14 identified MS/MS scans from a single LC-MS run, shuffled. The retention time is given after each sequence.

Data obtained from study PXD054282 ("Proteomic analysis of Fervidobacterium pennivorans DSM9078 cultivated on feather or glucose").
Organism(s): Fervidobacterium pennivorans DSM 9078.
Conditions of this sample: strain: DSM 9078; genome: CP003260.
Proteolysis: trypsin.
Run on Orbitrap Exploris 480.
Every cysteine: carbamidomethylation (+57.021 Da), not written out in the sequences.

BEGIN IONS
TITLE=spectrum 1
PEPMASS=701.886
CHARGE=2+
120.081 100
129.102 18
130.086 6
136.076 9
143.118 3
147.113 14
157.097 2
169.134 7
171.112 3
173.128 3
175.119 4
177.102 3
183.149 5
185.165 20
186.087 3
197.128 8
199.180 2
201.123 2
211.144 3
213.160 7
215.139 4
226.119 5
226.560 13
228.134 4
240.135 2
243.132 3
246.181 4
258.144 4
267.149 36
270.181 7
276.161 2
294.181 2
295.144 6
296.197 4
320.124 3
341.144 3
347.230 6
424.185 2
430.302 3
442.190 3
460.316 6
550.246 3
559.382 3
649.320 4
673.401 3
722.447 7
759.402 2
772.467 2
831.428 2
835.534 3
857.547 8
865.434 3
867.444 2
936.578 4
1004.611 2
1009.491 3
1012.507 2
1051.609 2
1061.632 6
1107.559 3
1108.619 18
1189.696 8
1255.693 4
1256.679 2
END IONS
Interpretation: FFGDTLYVITVK
Match probability: 99%
Close rivals: none
Interpreted peaks:
ion	m/z
imm F	120.081
a2	267.149
y1-H2O	129.102
y10	1108.619
y1	147.113
imm Y	136.076
int TL-H2O	197.128
y6	722.447
y3	347.230
b2	295.144
y4	460.316
y1-NH3	130.086
y2	246.181
int TL	215.139
y8	936.578
y11	1255.693
y5	559.382
y7	835.534
int FGD	320.124
int TV-CO	173.128
y9	1051.609
b11	1256.679
int TV	201.123
Likely interfering peptide: IVGAGFGGSIIALVK, charge 2, m/z 701.43; its peaks: b2 213.160, b3 270.181, y4 430.302, y9 857.547, y10 1004.611, y11 1061.632, y13 1189.696
Retention time: 91.2 min

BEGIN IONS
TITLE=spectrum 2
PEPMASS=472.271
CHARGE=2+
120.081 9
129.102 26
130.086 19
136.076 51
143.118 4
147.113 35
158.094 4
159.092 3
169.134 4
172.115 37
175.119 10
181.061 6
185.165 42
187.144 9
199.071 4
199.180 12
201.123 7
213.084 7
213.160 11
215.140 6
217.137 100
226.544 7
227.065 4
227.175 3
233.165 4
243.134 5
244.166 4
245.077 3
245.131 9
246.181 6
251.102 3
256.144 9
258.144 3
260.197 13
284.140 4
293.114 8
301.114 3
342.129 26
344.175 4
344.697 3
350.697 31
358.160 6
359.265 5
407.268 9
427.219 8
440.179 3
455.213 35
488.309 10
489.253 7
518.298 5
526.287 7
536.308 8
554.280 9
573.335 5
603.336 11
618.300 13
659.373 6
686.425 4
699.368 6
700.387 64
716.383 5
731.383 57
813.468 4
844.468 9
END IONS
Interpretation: VILEQWR
Match probability: 98%
Close rivals: none
Interpreted peaks:
ion	m/z
y5	731.383
a2	185.165
y4	618.300
b2	213.160
y1	175.119
y6	844.468
y3	489.253
y1-NH3	158.094
y2-NH3	344.175
imm W	159.092
Likely interfering peptide: MLPDELVK, charge 2, m/z 472.76; its peaks: y1 147.113, b2 245.131, y2 246.181, y3 359.265, y4 488.309, y5 603.336, y6 700.387, y7 813.468
Retention time: 53.7 min

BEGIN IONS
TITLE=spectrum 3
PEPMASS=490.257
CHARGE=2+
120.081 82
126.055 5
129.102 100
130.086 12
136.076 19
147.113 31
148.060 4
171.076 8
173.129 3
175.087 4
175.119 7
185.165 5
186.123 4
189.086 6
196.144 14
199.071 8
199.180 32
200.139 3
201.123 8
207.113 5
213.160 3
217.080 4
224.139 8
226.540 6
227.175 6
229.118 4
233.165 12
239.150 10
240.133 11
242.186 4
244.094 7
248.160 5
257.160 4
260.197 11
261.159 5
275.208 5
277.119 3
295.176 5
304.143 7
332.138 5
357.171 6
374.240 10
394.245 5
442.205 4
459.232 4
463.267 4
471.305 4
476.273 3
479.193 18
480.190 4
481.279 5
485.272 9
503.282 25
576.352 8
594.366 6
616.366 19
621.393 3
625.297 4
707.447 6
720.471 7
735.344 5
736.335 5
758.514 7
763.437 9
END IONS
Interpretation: ESFIENLK
Match probability: 99%
Close rivals: none
Interpreted peaks:
ion	m/z
y1-H2O	129.102
imm F	120.081
y1	147.113
y4	503.282
y5	616.366
y1-NH3	130.086
y2	260.197
y3	374.240
y4-H2O	485.272
y6	763.437
b2-H2O	199.071
a2	189.086
y2-H2O	242.186
b2	217.080
Retention time: 54.0 min

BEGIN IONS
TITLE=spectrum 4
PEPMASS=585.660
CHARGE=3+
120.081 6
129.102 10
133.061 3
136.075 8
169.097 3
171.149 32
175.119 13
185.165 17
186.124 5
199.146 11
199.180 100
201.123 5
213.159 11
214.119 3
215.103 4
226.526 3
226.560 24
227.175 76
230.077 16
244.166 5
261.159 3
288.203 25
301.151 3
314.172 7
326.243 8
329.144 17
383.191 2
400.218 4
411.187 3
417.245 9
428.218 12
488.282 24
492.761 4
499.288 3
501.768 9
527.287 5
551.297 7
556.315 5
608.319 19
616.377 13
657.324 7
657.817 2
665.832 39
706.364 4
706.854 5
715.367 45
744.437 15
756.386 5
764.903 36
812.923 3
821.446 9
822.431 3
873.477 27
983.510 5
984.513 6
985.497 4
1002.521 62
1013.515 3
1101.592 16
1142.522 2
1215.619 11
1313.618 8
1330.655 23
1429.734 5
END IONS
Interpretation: ILVVDNVEEQKAELR
Match probability: 99%
Close rivals: none
Interpreted peaks:
ion	m/z
a2	199.180
b2	227.175
y8	1002.521
y12++	715.367
y11++	665.832
y13++	764.903
y7	873.477
y2	288.203
y4	488.282
y11	1330.655
y10++	608.319
int VDN	329.144
int LV-CO	185.165
y9	1101.592
int DN	230.077
y6	744.437
y5	616.377
y1	175.119
int LV	213.159
y3	417.245
y8++	501.768
y14++	821.446
b3	326.243
int VVD	314.172
y9++	551.297
y11-NH3++	657.324
y8-H2O	984.513
y13-NH3++	756.386
y12	1429.734
int NV-CO	186.124
y12-NH3++	706.854
y3-NH3	400.218
int VD	215.103
y8-NH3	985.497
y12-H2O++	706.364
y8-H2O++	492.761
int NV	214.119
y14-NH3++	812.923
Retention time: 52.9 min

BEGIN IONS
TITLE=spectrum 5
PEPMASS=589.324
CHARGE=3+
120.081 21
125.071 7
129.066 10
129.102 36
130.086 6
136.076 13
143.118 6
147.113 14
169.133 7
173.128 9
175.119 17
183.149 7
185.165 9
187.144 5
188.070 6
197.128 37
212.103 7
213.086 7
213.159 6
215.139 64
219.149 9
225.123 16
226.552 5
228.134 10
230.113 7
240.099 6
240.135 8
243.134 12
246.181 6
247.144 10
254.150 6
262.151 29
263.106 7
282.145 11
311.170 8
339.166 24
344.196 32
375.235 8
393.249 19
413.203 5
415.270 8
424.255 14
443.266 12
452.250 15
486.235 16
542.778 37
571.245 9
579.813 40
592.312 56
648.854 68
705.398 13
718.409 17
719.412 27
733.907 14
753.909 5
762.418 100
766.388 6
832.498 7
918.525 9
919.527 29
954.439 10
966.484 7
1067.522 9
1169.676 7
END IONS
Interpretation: ELGGLLVIGTERHESR
Match probability: 99%
Close rivals: none
Interpreted peaks:
ion	m/z
y14++	762.418
y11++	648.854
a2	215.139
y10++	592.312
y9++	542.778
y2	262.151
b4-H2O	339.166
y1	175.119
b2-H2O	225.123
y8++	486.235
b5-H2O	452.250
y13++	733.907
y12++	705.398
b2	243.134
b3-H2O	282.145
int LGG	228.134
y8-NH3	954.439
int LV-CO	185.165
y9-NH3	1067.522
int LV	213.159
y14-NH3++	753.909
Retention time: 52.7 min

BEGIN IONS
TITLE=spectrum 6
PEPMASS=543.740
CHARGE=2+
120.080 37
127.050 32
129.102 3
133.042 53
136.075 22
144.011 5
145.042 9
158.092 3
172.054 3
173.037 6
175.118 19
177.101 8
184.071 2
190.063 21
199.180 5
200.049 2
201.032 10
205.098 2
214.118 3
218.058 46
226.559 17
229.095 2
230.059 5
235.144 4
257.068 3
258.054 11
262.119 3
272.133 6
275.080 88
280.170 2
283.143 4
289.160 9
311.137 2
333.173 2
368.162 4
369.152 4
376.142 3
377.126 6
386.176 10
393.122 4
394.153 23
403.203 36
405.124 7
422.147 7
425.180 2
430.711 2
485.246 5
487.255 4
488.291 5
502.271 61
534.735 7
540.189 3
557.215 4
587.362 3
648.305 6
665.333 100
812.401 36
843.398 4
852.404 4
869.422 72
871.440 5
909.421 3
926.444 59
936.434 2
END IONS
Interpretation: CGGFYVNNR
Match probability: 99%
Close rivals: none
Interpreted peaks:
ion	m/z
y5	665.333
b3	275.080
y7	869.422
y4	502.271
y8	926.444
a1	133.042
b2	218.058
imm F	120.080
y6	812.401
y3	403.203
a4	394.153
imm Y	136.075
a2	190.063
y1	175.118
y3-NH3	386.176
y2	289.160
int GF-CO	177.101
precursor-H2O++	534.735
b4	422.147
y2-NH3	272.133
y5-NH3	648.305
y4-NH3	485.246
int FY-CO	283.143
int GFY	368.162
y7-NH3	852.404
y8-NH3	909.421
int VN	214.118
y1-NH3	158.092
b3-H2O	257.068
int GGF	262.119
int GGFY	425.180
y5++	333.173
int GF	205.098
b2-H2O	200.049
int FY	311.137
Retention time: 29.8 min

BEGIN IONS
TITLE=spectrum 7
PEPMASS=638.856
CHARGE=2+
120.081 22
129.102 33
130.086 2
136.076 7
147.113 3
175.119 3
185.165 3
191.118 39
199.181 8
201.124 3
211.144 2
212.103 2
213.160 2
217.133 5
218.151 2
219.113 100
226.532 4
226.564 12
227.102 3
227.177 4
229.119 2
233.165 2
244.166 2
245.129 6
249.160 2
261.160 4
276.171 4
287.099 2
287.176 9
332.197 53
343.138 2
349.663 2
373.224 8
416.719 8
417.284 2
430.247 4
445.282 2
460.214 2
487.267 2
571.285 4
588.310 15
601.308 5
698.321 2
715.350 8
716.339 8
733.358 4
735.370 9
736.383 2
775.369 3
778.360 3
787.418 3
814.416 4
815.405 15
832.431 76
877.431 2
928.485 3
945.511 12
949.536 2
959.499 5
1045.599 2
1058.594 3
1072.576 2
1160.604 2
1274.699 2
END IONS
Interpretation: AFLLPFKGGNNV
Match probability: 99%
Close rivals: none
Interpreted peaks:
ion	m/z
b2	219.113
y8	832.431
b3	332.197
a2	191.118
imm F	120.081
y8-NH3	815.405
y6	588.310
y9	945.511
y7	735.370
int PFK	373.224
int LL-CO	199.181
y8++	416.719
int PF	245.129
int PFKGGN	601.308
int PF-CO	217.133
int LL	227.177
int FL	261.160
y6-NH3	571.285
int FK	276.171
int PFKG	430.247
y9-NH3	928.485
y10	1058.594
int PFKGG	487.267
b4	445.282
int FL-CO	233.165
int LP	211.144
int GGNN	343.138
y5	460.214
a4	417.284
Retention time: 77.9 min

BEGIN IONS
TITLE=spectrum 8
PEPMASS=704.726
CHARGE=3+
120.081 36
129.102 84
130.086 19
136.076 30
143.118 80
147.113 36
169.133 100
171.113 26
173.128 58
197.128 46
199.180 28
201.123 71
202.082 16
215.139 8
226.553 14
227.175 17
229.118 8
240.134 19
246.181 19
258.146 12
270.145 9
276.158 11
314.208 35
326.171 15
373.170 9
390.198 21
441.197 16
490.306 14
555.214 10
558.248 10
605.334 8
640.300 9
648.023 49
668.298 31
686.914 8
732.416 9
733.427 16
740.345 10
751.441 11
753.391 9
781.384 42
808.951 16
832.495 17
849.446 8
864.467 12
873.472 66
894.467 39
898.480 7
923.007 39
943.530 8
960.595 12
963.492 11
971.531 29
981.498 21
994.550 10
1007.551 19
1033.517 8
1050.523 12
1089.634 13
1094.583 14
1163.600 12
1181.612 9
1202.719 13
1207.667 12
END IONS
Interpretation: AVPVEDEGLLEKVKDLMVK
Match probability: 99%
Close rivals: none
Interpreted peaks:
ion	m/z
y1-H2O	129.102
a2	143.118
y15++	873.472
y17+++	648.023
y16++	923.007
y1	147.113
y17++	971.531
b2	171.113
y2	246.181
y1-NH3	130.086
y7	832.495
y14++	808.951
y6	733.427
int PVED	441.197
int PVE	326.171
y4	490.306
y9	1089.634
y10	1202.719
y15-H2O++	864.467
y8	960.595
y13++	751.441
b7	740.345
y5	605.334
y12++	686.914
Retention time: 87.5 min

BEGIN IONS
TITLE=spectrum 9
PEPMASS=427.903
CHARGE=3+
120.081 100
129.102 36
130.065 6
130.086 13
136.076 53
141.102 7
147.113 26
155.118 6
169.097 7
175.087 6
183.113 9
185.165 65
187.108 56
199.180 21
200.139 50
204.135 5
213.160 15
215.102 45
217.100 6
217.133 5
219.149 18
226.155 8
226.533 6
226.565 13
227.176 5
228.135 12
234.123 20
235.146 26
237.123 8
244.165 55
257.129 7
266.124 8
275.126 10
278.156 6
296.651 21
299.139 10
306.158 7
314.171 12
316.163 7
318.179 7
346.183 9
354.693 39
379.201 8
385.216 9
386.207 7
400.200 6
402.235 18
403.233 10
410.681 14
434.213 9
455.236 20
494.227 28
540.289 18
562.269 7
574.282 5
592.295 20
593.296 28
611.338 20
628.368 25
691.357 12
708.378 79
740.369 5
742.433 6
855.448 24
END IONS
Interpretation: IVDVFPAHQQK
Match probability: 99%
Close rivals: none
Interpreted peaks:
ion	m/z
imm F	120.081
y6	708.378
a2	185.165
y6++	354.693
y1-H2O	129.102
y1	147.113
y7	855.448
y4	540.289
b2	213.160
y1-NH3	130.086
int VDV	314.171
y6-NH3	691.357
y3	403.233
int PAHQ	434.213
y6-NH3++	346.183
y3-NH3	386.207
int FPA	316.163
int PAH	306.158
Likely interfering peptide: NFVDTMK, charge 2, m/z 427.71; its peaks: y2 278.156, y3 379.201, y4 494.227, y5 593.296, y6 740.369
Retention time: 36.0 min

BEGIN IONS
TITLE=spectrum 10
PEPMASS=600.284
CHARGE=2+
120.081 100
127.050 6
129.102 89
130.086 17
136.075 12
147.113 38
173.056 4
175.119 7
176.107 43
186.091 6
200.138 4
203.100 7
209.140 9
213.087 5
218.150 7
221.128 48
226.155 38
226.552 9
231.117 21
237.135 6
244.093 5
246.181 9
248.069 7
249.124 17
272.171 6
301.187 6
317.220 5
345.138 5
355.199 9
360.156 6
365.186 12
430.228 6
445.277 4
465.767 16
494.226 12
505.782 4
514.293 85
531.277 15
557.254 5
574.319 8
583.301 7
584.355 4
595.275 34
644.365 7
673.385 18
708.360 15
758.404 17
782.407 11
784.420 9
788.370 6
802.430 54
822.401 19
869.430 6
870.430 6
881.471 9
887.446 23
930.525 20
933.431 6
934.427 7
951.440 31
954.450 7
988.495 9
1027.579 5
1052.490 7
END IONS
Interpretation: FTENLTEM(+15.99)AK
Match probability: 99%
Close rivals: none
Interpreted peaks:
ion	m/z
imm F	120.081
y1-H2O	129.102
a2	221.128
y1	147.113
y5	595.275
y8	951.440
y8-CH4SO	887.446
y7	822.401
b2	249.124
y7-CH4SO	758.404
y1-NH3	130.086
y5-CH4SO	531.277
y6	708.360
y4	494.226
y3	365.186
y9-CH4SO	988.495
y2	218.150
y9	1052.490
y8-NH3	934.427
y6-CH4SO	644.365
y8-H2O	933.431
b3-H2O	360.156
y3-CH4SO	301.187
y4-CH4SO	430.228
int TEN	345.138
y2-H2O	200.138
Retention time: 33.2 min

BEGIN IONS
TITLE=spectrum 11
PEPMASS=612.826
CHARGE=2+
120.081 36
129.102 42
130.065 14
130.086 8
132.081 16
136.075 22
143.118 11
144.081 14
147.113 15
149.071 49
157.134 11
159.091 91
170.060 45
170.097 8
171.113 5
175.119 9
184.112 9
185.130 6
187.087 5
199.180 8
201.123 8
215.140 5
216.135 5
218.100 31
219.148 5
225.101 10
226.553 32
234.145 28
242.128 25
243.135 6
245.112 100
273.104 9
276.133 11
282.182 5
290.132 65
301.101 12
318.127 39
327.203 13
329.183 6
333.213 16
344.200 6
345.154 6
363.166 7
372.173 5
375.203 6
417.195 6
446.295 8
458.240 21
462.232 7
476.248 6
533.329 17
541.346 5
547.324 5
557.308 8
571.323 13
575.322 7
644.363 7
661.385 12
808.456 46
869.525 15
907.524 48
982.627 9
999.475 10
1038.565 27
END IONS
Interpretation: WMVFQSLVSK
Match probability: 99%
Close rivals: none
Interpreted peaks:
ion	m/z
imm W	159.091
a2	290.132
y8	907.524
y7	808.456
y1-H2O	129.102
b2	318.127
imm F	120.081
y2	234.145
y9	1038.565
y5	533.329
y3	333.213
y1	147.113
y6	661.385
int FQ	276.133
y4	446.295
y1-NH3	130.086
int SL	201.123
y6-NH3	644.363
int VFQS	462.232
int FQS	363.166
b3	417.195
int FQSL	476.248
int FQS-H2O	345.154
int VFQ	375.203
int QSL	329.183
y2-H2O	216.135
Retention time: 85.9 min

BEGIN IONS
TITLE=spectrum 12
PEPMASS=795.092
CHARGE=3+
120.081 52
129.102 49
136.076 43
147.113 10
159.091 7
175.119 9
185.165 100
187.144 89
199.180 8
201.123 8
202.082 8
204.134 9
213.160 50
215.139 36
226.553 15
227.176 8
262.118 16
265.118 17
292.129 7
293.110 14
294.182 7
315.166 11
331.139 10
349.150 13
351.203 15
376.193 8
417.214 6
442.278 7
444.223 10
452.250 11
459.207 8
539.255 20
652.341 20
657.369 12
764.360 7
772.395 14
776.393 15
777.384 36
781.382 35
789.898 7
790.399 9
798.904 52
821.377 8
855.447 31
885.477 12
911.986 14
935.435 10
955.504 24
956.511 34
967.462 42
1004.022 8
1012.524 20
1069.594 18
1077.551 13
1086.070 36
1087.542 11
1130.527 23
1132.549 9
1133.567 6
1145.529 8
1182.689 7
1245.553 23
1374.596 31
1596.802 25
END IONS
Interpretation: VIFNSILPEELRDYNKTFGK
Match probability: 99%
Close rivals: none
Interpreted peaks:
ion	m/z
a2	185.165
y13++	798.904
imm F	120.081
b2	213.160
y1-H2O	129.102
imm Y	136.076
y18++	1086.070
y14++	855.447
y13	1596.802
y16++	955.504
y17++	1012.524
int FN	262.118
y3	351.203
y15++	911.986
y18-NH3++	1077.551
int FNS	349.150
y4	452.250
int NSI	315.166
y1	147.113
int FNS-H2O	331.139
y2	204.134
y13-H2O++ iso1	790.399
int SI	201.123
int IL-CO	199.180
int NS	202.082
int IL	227.176
y13-H2O++	789.898
Retention time: 81.1 min

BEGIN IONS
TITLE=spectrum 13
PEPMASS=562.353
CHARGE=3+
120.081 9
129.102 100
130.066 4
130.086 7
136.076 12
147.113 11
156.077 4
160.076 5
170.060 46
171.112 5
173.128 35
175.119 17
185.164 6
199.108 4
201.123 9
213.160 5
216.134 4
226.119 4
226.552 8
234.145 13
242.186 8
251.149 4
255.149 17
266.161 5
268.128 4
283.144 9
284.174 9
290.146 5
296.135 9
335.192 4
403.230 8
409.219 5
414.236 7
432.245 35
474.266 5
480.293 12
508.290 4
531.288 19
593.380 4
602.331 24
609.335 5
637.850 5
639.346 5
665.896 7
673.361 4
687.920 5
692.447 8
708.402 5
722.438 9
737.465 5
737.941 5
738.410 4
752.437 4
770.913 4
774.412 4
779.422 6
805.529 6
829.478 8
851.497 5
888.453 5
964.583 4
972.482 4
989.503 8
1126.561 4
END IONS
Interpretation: LKISSLTHIVLPVHK
Match probability: 99%
Close rivals: none
Interpreted peaks:
ion	m/z
y1-H2O	129.102
y4	480.293
y1	147.113
y2	284.174
y13++	722.438
y6	692.447
b2	242.186
y12++	665.896
y1-NH3	130.086
y7	805.529
y2-H2O	266.161
y5	593.380
Retention time: 56.7 min

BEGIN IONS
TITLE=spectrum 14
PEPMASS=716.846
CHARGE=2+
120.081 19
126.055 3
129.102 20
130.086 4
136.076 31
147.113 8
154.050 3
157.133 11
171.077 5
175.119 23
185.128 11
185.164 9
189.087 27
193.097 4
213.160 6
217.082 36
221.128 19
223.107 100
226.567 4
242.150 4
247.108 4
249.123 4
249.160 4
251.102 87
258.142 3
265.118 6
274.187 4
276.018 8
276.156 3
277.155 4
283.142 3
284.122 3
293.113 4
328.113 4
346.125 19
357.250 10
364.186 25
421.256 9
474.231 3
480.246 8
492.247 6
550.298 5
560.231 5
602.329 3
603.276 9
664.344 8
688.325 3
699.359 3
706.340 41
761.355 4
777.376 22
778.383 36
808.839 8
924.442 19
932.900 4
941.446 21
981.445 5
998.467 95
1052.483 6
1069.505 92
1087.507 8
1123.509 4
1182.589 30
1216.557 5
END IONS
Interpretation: SYLAGYNNEFVR
Match probability: 99%
Close rivals: none
Interpreted peaks:
ion	m/z
a2	223.107
y8	998.467
y9	1069.505
b2	251.102
y6	778.383
imm Y	136.076
y10	1182.589
b3	364.186
y1	175.119
y7	941.446
imm F	120.081
int LA-CO	157.133
int LA	185.128
y3	421.256
y5	664.344
b5	492.247
y9-NH3	1052.483
y8-NH3	981.445
y4	550.298
int LAG	242.150
y6-NH3	761.355
y2	274.187
int YL	277.155
int YL-CO	249.160
b5-H2O	474.231
Retention time: 60.4 min